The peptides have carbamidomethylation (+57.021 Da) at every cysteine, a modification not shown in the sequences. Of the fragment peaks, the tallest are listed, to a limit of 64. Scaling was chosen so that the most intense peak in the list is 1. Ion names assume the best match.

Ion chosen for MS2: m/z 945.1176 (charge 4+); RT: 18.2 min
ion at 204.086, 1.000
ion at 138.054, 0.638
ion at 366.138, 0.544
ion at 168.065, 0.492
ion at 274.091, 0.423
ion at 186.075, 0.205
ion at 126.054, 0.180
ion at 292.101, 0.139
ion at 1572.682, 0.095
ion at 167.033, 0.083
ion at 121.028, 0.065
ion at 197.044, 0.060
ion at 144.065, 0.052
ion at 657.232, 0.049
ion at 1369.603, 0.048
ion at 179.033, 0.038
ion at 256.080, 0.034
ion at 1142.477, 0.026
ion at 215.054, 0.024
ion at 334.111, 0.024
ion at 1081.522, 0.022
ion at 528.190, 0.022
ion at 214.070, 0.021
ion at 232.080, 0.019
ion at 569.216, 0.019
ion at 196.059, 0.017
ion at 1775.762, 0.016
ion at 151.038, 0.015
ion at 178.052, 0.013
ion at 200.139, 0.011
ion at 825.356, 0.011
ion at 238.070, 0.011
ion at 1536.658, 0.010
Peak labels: none
Best match: no confident match

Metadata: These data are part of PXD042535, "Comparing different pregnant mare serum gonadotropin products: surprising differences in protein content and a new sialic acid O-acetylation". Taxon: Equus caballus. Conditions of this sample: material: pregnant mare serum gonadotropin product; product: company B. The digest was prepared with trypsin. The spectra were recorded on Q Exactive.